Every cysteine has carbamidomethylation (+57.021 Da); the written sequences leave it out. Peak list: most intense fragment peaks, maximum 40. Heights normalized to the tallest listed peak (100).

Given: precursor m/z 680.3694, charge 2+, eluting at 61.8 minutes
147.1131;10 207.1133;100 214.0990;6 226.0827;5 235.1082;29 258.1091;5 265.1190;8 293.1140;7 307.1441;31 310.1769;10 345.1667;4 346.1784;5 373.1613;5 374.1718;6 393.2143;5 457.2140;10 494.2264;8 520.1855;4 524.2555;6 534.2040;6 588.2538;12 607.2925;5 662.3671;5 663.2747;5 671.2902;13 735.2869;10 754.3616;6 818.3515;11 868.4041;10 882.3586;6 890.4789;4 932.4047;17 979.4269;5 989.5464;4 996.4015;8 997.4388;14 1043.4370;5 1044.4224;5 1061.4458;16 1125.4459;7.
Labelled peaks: 258.1091 [b(2)]; 662.3671 [y(5)]; 890.4789 [y(7)]; 989.5464 [y(8)]
Peptide call: EQIVVEPFDKR
Estimated confidence: 90%
PTMs: none
Formula: C61H98N16O19
Monoisotopic mass: 1358.7194 Da
Error: +3.6 ppm
Cleavages seen: 4 of 10
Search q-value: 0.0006
Order not fixed by the main ion series: E1-Q2, V5-E6, P7-R11
Probably co-isolated: AYENFM(ox)MM(ox)YK, charge 2, m/z 680.27; its peaks: 147.1131 [y(1)]; 235.1082 [b(2)]; 310.1769 [y(2)]; 457.2140 [y(3)]; 588.2538 [y(4)]; 735.2869 [y(5)]; 882.3586 [y(6)]; 996.4015 [y(7)]; 1125.4459 [y(8)]

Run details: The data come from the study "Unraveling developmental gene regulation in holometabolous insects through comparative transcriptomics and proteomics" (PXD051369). In terms of species, the sample is from Bombyx mori. Digestion of the proteins employed trypsin. Measured on Orbitrap Exploris 480 (HCD).